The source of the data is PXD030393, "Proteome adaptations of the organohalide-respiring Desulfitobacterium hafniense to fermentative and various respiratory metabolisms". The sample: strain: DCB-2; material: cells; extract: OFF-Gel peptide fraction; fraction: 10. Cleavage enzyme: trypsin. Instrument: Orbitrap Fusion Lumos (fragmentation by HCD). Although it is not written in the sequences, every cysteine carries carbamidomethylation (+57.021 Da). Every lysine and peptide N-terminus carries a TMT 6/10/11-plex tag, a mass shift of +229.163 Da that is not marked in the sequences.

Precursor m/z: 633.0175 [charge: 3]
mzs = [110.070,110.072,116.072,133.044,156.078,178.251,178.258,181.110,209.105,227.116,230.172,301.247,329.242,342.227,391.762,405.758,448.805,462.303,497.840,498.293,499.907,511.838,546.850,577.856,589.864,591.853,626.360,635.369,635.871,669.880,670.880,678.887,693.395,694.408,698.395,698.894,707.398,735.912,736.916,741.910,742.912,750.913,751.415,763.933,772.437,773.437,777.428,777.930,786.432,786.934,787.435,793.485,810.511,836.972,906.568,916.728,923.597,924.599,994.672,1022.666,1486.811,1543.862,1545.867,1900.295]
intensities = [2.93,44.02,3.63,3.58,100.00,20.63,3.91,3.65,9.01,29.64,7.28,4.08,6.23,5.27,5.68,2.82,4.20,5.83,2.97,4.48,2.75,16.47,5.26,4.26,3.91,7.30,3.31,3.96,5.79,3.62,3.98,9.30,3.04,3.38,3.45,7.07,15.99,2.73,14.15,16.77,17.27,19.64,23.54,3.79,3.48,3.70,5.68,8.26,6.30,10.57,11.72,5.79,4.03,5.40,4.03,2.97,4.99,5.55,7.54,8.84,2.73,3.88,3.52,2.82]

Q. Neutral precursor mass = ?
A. 1896.031 Da, obtained as 3 × (m/z − 1.00728).

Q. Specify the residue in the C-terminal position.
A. Histidine, H.

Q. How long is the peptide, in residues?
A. 16 residues in total.

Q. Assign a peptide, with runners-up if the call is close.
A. ERPVVLVCSSGSAVAH
Confidence: 99%
Also possible: nothing close

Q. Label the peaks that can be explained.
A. 156.078 is y1 | 110.072 is imm. H | 227.116 is y2 | 751.415 is b12++ iso1 | 750.913 is b12++ | 741.910 is b12-H2O++ | 511.838 is b7++ | 707.398 is b11++ | 787.435 is b13++ iso2 | 786.934 is b13++ iso1 | 678.887 is b10++ | 209.105 is y2-H2O | 1022.666 is b7 | 777.930 is b13-H2O++ iso1 | 994.672 is a7 | 591.853 is b8++ | 230.172 is intact tag | 786.432 is b13++ | 462.303 is b6++ | 635.871 is b9++ iso1 | 793.485 is b5-NH3 | 777.428 is b13-H2O++ | 924.599 is b6 iso1 | 923.597 is b6 | 498.293 is b2-NH3 | 906.568 is b6-NH3 | 810.511 is b5 | 635.369 is b9++ | 669.880 is b10-H2O++ | 133.044 is imm. C(cam) | 698.395 is b11-H2O++ | 626.360 is b9-H2O++ | 405.758 is b5++

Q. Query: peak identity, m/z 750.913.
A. Peak m/z 750.913 -> b12++: the first 12 residues (ERPVVLVCSSGS), charge 2+.

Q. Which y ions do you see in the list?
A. y1 and y2.